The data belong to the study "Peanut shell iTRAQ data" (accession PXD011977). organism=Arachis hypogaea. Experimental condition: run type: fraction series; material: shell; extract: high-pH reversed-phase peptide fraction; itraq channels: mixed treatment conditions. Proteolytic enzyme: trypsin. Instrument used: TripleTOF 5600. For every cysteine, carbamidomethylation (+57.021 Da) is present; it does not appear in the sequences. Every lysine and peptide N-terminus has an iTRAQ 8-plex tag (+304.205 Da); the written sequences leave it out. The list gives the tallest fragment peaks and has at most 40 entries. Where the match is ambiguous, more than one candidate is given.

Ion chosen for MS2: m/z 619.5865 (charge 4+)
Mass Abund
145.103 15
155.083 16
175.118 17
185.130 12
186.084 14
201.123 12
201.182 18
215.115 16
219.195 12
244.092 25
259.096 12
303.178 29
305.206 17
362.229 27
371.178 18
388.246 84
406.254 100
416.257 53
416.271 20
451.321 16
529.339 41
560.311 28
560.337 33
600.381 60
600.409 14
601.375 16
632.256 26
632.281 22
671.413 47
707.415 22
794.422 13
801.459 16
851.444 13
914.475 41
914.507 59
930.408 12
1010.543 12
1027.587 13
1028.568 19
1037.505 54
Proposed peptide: TPGFSGADLANLLNEAAILAGR
Match probability: 99%
Modified residues: only the fixed ones; Molecular formula: C102[13C]7H179N30[15N]O34; Monoisotopic mass: 2474.3436 Da; Precursor error: -10.8 ppm; Bond coverage: 14 of 21
Marked peaks: 175.118 is y1, 303.178 is y3, 416.257 is y4, 529.339 is y5, 600.381 is y6, 671.413 is y7, 914.507 is y9, 1027.587 is y10, 406.254 is b1, 560.337 is b3, 707.415 is b4, 794.422 is b5, 851.444 is b6, 1037.505 is b8, 215.115 is y2-NH3, 1010.543 is y10-NH3, 244.092 is NE internal